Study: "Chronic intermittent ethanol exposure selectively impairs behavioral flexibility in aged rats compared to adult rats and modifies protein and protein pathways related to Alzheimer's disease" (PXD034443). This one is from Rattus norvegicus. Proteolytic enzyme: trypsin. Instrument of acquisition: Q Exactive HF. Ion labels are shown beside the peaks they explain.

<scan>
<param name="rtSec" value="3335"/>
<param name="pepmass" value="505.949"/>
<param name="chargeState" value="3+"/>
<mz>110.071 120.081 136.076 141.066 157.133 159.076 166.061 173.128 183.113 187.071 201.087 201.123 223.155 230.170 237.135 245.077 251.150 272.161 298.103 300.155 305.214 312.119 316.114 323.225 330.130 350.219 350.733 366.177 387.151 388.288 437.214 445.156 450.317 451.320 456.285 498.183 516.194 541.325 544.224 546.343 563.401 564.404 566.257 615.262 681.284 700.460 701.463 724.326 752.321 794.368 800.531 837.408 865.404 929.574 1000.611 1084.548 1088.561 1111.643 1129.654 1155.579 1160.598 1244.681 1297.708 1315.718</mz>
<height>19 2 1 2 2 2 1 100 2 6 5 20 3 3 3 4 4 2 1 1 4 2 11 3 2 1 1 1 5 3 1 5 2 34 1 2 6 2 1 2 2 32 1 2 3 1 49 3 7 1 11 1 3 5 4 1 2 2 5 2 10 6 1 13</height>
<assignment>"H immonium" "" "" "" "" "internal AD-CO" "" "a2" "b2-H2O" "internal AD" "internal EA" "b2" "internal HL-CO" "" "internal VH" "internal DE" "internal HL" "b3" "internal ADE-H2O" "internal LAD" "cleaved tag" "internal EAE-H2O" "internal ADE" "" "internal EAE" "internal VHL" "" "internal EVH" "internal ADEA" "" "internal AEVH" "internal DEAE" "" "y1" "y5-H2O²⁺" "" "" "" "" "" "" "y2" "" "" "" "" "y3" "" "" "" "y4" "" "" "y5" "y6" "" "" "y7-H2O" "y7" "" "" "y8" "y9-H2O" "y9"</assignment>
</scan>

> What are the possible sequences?
SLADEAEVHLK[TMTpro] - firm

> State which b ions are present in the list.
b2 and b3.